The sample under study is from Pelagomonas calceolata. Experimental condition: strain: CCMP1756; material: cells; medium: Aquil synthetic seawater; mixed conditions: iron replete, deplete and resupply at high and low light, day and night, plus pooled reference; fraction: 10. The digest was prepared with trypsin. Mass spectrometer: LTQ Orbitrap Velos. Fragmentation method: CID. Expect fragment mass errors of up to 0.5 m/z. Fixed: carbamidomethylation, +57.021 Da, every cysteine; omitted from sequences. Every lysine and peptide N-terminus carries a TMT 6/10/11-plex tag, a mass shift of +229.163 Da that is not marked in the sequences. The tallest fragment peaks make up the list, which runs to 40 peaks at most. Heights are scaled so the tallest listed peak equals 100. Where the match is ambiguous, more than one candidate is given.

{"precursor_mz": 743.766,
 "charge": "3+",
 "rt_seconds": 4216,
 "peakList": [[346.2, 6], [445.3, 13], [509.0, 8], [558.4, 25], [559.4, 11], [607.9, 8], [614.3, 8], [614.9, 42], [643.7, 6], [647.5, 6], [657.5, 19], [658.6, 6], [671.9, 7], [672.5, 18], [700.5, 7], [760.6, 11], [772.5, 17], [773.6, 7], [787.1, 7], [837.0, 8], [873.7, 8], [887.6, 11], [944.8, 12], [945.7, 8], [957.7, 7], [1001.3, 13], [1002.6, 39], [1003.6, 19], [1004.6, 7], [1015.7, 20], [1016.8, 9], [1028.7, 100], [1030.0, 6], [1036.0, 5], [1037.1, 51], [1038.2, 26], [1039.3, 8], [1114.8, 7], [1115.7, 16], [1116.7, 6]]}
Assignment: SGALVDDDLVAAIIKDR (99%)
Modified residues: only the fixed ones
Theoretical neutral mass: 2228.2782 Da
Matched intensity: 42%
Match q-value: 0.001
Source protein: Adenylate kinase active site lid domain-containing protein (PECAL_4P23440, A0A8J2X4Y9)
Residues: 89-105
Taxon: Pelagomonas calceolata
Stretches of unproven order: S1-A3, L4-V5, K15-R17
Assignments: {"445.3": "b3+", "607.9": "b10++", "643.7": "b11++", "647.5": "y3+", "657.5": "b5+", "658.6": "b5+ M+1", "671.9": "y10++", "760.6": "y4+", "772.5": "b6+", "773.6": "b6+ M+1", "787.1": "y12++", "873.7": "y5+", "887.6": "b7+", "944.8": "y6+", "945.7": "y6+ M+1", "1002.6": "b8+", "1003.6": "b8+ M+1", "1015.7": "y7+", "1016.8": "y7+ M+1", "1114.8": "y8+", "1115.7": "b9+", "1116.7": "b9+ M+1"}